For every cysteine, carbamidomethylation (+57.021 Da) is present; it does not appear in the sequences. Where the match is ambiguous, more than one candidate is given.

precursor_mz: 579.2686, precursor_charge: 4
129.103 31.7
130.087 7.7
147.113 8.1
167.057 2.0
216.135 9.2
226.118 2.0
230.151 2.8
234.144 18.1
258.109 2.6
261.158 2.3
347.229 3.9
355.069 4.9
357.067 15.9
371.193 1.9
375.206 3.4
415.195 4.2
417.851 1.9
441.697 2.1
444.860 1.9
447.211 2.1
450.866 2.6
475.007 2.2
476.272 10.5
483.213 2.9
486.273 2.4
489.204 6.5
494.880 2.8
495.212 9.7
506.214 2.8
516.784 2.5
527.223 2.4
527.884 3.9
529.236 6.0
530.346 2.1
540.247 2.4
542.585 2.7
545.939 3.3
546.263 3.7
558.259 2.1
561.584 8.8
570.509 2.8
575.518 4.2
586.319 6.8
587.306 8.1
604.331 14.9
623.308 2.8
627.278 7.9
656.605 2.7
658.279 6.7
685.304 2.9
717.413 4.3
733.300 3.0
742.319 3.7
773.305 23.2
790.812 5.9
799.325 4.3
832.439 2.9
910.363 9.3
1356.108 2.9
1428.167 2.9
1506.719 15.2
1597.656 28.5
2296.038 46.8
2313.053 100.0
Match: REENEDHTNKNDDIQEISK (confidence 0.99)
From protein: Endoplasmic reticulum transmembrane protein (PF3D7_1429600, Q8ILG8)
Taxon: Plasmodium falciparum
Measured neutral mass: 2313.045 Da
Fragment assignments: {"147.113": "y1", "234.144": "y2", "347.229": "y3", "476.272": "y4", "604.331": "y5", "717.413": "y6", "832.439": "y7", "540.247": "y18(4+)", "415.195": "b3", "529.236": "b4", "658.279": "b5", "773.305": "b6", "910.363": "b7", "506.214": "b8(2+)", "627.278": "b10(2+)", "494.880": "b12(3+)", "1597.656": "b13", "799.325": "b13(2+)", "129.103": "y1-H2O", "130.087": "y1-NH3", "216.135": "y2-H2O", "586.319": "y5-H2O", "587.306": "y5-NH3", "733.300": "b12-NH3(2+)", "790.812": "b13-NH3(2+)", "371.193": "IQE internal"}

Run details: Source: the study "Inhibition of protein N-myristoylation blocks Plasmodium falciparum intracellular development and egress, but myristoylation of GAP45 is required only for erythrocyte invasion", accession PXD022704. Taxon: Plasmodium falciparum 3D7. Experimental condition: strain: 3D7; material: schizont-stage parasites (saponin-lysed infected erythrocytes); treatment: vehicle (DMSO); time: 11 hours labelling, 34 to 45 hours post-invasion; medium: RPMI 1640 with Albumax II; extract: YnMyr-labelled proteins, neutravidin enriched. Digestion protease: trypsin. Measurements were performed with Q Exactive as the instrument.